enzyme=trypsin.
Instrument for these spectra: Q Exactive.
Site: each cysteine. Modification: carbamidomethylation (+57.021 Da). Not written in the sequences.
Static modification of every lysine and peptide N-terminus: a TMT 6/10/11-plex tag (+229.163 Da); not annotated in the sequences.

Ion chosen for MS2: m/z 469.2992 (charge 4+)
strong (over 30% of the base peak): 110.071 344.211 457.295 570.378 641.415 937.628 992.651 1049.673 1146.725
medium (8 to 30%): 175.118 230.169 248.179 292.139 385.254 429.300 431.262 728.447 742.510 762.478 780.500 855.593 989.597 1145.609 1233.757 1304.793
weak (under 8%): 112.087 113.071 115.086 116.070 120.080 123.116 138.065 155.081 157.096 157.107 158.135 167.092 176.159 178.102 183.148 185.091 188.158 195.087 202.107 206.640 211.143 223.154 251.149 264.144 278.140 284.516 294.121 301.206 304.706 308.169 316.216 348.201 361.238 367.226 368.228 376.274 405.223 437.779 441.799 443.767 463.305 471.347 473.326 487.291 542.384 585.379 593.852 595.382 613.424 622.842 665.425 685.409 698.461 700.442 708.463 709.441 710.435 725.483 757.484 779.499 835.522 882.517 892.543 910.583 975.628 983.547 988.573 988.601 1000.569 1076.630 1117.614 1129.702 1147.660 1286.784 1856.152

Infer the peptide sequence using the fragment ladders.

The precursor m/z of 469.2992 at charge 4+ translates to a neutral mass of 1873.168 Da.

Reading from the C-terminal end, the y series starts at water plus a proton (19.018):
y1 175.118: +156.100 = R
y3 385.254: +210.136 = possibly L/I + P (order not shown)
y4 742.510: +357.256 = K(+229.16)
y5 855.593: +113.083 = L/I
y6 992.651: +137.058 = H
y7 1049.673: +57.022 = G
y8 1146.725: +97.052 = P
y9 1233.757: +87.032 = S
y10 1304.793: +71.036 = A
Step from the last y ion to MH+: 569.38 = a stretch of undetermined residues

b series, read from the N-terminus, starting from a proton (1.007):
b1 344.211: +343.204 = N with the terminal +229.16
b2 457.295: +113.084 = L/I
b3 570.378: +113.083 = L/I
b4 641.415: +71.037 = A
b5 728.447: +87.032 = S
b7 882.517: +154.070 = possibly G + P (order not shown)

These singly charged ions give only part of the sequence: NLLASPGHLK<210.136>R. Leu and Ile weigh the same, so both are written L.

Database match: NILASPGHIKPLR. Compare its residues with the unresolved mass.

The gap of 210.136 is PL, calculated 210.137.
Whole peptide: calculated 1873.167 Da, measured 1873.168.

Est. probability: 99%
Ions assigned:
  175.118 y1
  385.254 y3
  742.510 y4
  855.593 y5
  992.651 y6
  1049.673 y7
  1146.725 y8
  1233.757 y9
  1304.793 y10
  709.441 y11²⁺
  344.211 b1
  457.295 b2
  570.378 b3
  641.415 b4
  728.447 b5
  882.517 b7
  157.107 y1-H2O
  368.228 y3-NH3
  725.483 y4-NH3
  975.628 y6-NH3
  1129.702 y8-NH3
  1286.784 y10-H2O
  700.442 y11-H2O²⁺
  710.435 b5-H2O
  316.216 a1
  429.300 a2
  542.384 a3
  613.424 a4
  155.081 internal-PG
  157.096 internal-SP-CO
  167.092 internal-GH-CO
  183.148 internal-PL-CO
  185.091 internal-SP
  195.087 internal-GH
  211.143 internal-PL
  223.154 internal-HI-CO
  251.149 internal-HI
  292.139 internal-PGH
  308.169 internal-GHI
  405.223 internal-PGHI
  471.347 internal-IK
  665.425 internal-GHIK
  762.478 internal-PGHIK
  110.071 imm H
  112.087 imm R-NH3
  230.169 tag ion